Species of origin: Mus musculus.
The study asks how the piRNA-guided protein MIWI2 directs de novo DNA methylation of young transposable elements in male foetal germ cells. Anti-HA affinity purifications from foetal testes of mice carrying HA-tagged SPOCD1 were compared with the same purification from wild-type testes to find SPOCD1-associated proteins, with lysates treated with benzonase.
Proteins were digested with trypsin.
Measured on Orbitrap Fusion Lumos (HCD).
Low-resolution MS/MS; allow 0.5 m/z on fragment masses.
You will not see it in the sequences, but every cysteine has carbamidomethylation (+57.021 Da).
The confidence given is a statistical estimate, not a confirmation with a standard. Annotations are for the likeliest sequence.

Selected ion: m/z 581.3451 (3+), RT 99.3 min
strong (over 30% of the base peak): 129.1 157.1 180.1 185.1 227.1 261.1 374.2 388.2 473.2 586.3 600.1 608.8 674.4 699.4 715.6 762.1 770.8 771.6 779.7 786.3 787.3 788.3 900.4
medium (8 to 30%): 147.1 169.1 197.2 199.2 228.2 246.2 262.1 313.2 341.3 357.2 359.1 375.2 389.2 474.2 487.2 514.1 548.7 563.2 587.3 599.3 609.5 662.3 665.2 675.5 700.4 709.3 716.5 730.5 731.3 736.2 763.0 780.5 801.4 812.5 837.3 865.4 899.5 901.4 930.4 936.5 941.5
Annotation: 157.1 -> a2, 779.7 -> y13^2, 699.4 -> y6, 586.3 -> y5, 185.1 -> b2, 715.6 -> y12^2, 180.1 -> y3^2, 129.1 -> y1-H2O, 473.2 -> y4, 147.1 -> y1, 700.4 -> y6 iso1, 812.5 -> y7, 930.4 -> b8, 599.3 -> y10^2, 587.3 -> y5 iso1, 941.5 -> y8, 359.1 -> y3, 246.2 -> y2, 665.2 -> y11^2, 313.2 -> b3, 801.4 -> b7
Candidate sequences:
1. ALQTMKQELLINLVK	99%
Modified residues: none | Molecular formula: C78H140N20O22S | Backbone bonds with an ion: 12 of 14 | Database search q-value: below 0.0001 | Protein: Alpha-fetoprotein (Afp, P02772) | Protein's organism: Mus musculus | Order not fixed by the main ion series: A1-L2, K6-Q7